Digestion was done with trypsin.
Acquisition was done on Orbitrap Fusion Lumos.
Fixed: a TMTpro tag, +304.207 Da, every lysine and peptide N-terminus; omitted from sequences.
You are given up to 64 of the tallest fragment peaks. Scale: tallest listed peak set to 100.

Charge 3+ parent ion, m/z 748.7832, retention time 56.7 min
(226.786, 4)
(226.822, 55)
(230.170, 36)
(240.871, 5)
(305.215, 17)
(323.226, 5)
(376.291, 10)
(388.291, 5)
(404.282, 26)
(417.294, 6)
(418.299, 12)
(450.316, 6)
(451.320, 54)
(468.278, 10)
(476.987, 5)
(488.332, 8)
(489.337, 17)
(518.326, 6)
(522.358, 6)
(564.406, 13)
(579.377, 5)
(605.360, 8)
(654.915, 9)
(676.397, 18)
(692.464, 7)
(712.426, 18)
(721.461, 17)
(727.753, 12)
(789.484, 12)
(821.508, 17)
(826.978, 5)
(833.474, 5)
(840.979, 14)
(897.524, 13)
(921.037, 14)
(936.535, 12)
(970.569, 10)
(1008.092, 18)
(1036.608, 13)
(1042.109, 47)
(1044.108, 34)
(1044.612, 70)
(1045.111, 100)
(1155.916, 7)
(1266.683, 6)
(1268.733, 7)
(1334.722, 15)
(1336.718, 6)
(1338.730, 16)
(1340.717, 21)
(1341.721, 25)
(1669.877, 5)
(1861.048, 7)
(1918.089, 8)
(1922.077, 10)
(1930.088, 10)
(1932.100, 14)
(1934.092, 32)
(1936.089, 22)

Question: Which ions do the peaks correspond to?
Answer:
451.320: y1 +K
564.406: y2 +I
692.464: y3 +Q
821.508: y4 +E
936.535: y5 +D
921.037: y11++
404.282: b1 +V
518.326: b2 +N
605.360: b3 +S
676.397: b4 +A
789.484: b5 +L
654.915: b7++ +SK
712.426: b8++ +D
840.979: b10++ +EQ
897.524: b11++ +I
376.291: a1
305.215: intact tag

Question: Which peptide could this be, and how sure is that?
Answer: VNSALSKDEQIK
P(correct): 0.99

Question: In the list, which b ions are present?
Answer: b1, b2, b3, b4, b5, b7, b8, b10 and b11.

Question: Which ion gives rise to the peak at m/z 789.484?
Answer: m/z 789.484 is labelled b5, which refers to the first 5 residues (VNSAL), charge 1+.